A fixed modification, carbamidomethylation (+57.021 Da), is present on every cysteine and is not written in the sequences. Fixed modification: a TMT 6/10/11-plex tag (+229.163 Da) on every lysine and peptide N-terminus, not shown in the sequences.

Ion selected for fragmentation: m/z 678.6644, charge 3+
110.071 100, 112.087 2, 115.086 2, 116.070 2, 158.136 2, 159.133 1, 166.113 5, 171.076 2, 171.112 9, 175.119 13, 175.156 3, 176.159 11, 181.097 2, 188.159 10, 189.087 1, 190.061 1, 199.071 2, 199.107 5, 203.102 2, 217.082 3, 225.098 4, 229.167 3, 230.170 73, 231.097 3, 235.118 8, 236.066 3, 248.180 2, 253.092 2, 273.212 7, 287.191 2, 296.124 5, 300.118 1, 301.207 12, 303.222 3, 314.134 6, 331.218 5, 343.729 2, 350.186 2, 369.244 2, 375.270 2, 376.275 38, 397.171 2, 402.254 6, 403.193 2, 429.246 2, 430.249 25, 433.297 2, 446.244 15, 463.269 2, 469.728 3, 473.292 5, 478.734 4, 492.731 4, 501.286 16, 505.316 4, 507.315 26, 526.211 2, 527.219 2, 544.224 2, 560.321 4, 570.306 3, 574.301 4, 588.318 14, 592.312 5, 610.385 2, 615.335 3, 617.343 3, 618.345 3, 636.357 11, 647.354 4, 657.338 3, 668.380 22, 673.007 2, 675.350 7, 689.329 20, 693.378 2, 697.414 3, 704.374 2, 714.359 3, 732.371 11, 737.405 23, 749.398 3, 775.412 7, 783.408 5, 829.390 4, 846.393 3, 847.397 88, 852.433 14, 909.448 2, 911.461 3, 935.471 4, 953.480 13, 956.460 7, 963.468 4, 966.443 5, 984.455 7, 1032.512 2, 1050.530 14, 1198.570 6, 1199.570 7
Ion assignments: 110.071 [immonium H] | 171.112 [int(PT-CO)] | 181.097 [int(PT-H2O)] | 189.087 [int(TD-CO)] | 199.071 [int(TD-H2O)] | 199.107 [int(PT)] | 203.102 [int(TE-CO)] | 217.082 [int(TD)] | 225.098 [int(DH-CO)] | 230.170 [tag ion] | 231.097 [int(TE)] | 235.118 [int(HP)] | 253.092 [int(DH)] | 273.212 [a1] | 296.124 [int(PTD-H2O)] | 301.207 [b1] | 314.134 [int(PTD)] | 376.275 [y1] | 402.254 [a2] | 430.249 [b2] | 473.292 [a3] | 492.731 [b8 2+] | 501.286 [b3] | 507.315 [y2] | 544.224 [int(PTDTE)] | 560.321 [a4] | 570.306 [b4-H2O] | 588.318 [b4] | 618.345 [y3-H2O] | 636.357 [y3] | 647.354 [a5] | 657.338 [b5-H2O] | 675.350 [b5] | 704.374 [a6] | 714.359 [b6-H2O] | 732.371 [b6] | 737.405 [y4] | 829.390 [b7-H2O] | 847.397 [b7] | 852.433 [y5] | 935.471 [y6-H2O] | 953.480 [y6] | 956.460 [a8] | 966.443 [b8-H2O] | 984.455 [b8] | 1032.512 [y7-H2O] | 1050.530 [y7]
Suggested sequence: AEASSGDHPTDTEMK - secure
PTMs: only the fixed ones | Bonds covered: 14 of 14 | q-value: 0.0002 | Protein match: Peptidyl-prolyl cis-trans isomerase FKBP4 (FKBP4, Q02790) | Species: Homo sapiens | Observed mass: 2032.971 Da

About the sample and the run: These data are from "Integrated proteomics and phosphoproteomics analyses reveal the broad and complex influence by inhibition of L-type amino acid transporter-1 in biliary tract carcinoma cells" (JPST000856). The origin of the sample is Homo sapiens. Conditions of this sample: strain: KKU-100; material: biliary tract cancer cells; extract: whole proteome. Proteins were proteolysed with trypsin. Data acquired on Q Exactive.